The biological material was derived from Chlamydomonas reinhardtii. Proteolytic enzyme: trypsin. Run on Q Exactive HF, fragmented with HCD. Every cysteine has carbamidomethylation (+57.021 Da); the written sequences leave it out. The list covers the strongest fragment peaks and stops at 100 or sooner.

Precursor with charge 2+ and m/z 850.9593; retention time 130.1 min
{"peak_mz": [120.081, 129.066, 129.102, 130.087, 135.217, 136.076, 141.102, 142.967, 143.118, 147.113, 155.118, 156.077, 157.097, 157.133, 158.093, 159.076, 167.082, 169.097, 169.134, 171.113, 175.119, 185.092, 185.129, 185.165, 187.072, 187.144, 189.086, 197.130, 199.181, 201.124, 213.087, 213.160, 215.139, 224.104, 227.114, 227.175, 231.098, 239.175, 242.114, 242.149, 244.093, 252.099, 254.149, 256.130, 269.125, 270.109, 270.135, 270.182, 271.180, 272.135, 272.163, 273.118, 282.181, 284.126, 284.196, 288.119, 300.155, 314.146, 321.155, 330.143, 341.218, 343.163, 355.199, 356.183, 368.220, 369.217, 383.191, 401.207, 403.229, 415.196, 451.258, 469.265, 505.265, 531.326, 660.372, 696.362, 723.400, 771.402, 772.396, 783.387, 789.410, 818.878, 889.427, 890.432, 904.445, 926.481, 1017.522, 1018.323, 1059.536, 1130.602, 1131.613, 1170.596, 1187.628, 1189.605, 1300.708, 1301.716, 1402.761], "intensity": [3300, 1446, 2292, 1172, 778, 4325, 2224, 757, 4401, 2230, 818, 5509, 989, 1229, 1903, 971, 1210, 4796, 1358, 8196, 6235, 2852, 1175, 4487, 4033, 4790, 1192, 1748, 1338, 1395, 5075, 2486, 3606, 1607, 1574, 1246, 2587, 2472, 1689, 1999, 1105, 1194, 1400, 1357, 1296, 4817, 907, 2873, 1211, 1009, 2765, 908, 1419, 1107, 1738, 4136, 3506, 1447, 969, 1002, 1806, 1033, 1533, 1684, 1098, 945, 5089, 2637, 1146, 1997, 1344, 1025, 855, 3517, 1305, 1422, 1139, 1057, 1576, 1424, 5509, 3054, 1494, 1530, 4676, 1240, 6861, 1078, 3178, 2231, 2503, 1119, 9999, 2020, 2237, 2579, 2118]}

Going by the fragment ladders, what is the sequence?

With m/z 850.9593 and charge 2+, the precursor has a neutral mass of 1699.904 Da.

The y-ion series, read from the C-terminus, with a start of 19.018 (water plus a proton):
y1 147.113: +128.095 = K
y 531.326: +384.213 = a gap (residues unknown)
y 660.372: +129.046 = E
y 789.410: +129.038 = E
y 904.445: +115.035 = D
y 1017.522: +113.077 = L/I
y 1130.602: +113.080 = L/I
y 1187.628: +57.026 = G
y 1300.708: +113.080 = L/I
Mass difference, last y ion to MH+: 400.20 = a gap (residues unknown)

b-ion ladder, read starting at the N-terminus, from a single proton (1.007):
b2 171.113: +170.106 = tentatively A + V, or G + L/I, order unknown
b3 300.155: +129.042 = E
b4 401.207: +101.052 = T
b 1170.596: +769.389 = a gap (residues unknown)

That gives [170.106]ETLGLLDEE[384.213]K; these steps do not settle the rest. L = Leu or Ile.

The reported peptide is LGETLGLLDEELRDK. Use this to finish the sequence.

170.106 Da is LG, whose residues add up to 170.106.
384.213 Da is LRD, whose residues add up to 384.212.
The whole peptide comes to 1699.899 Da, against 1699.904 measured.

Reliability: near certain, 99%
Identified fragments: 147.113 is y(1) | 531.326 is y(4) | 660.372 is y(5) | 789.410 is y(6) | 904.445 is y(7) | 1017.522 is y(8) | 1130.602 is y(9) | 1187.628 is y(10) | 1300.708 is y(11) | 171.113 is b(2) | 300.155 is b(3) | 401.207 is b(4) | 1170.596 is b(11) | 129.102 is y(1)-18 | 130.087 is y(1)-17 | 771.402 is y(6)-18 | 772.396 is y(6)-17 | 383.191 is b(4)-18 | 143.118 is a(2) | 272.163 is a(3) | 270.109 is int GET-18 | 284.196 is int LGL | 288.119 is int GET | 1131.613 is y(9) iso1 | 1301.716 is y(11) iso1